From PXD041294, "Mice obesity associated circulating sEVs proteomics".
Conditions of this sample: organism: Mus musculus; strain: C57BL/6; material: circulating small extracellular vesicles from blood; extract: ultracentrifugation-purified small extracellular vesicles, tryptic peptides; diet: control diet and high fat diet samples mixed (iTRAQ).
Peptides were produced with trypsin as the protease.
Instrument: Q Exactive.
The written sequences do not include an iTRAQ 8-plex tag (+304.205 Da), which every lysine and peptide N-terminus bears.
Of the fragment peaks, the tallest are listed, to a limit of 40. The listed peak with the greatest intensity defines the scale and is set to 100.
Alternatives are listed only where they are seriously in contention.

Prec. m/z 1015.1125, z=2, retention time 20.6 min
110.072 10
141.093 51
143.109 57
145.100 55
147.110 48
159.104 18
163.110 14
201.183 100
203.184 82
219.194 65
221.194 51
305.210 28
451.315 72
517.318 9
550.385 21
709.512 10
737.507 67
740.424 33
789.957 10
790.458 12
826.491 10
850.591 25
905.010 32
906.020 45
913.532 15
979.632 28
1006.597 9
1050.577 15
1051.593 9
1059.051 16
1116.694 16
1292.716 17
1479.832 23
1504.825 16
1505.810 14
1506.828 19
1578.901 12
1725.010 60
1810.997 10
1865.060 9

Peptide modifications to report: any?
No, none to report.

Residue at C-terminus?
The residue is lysine (K).

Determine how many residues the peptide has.
It has 9 residues.

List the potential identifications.
KIEHSFEVK 99%

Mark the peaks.
y1 451.315
b1 737.507
b7 2+ 740.424
intact tag 305.210
b3 979.632
b2 850.591
b7 1479.832
y2 550.385
y8 1292.716
b4 1116.694
y5 913.532
y6 1050.577
b8 1578.901
b8 2+ isotope 790.458
b8 2+ 789.957
y4 826.491
H immonium 110.072
a1 709.512
prec-NH3 2+ 1006.597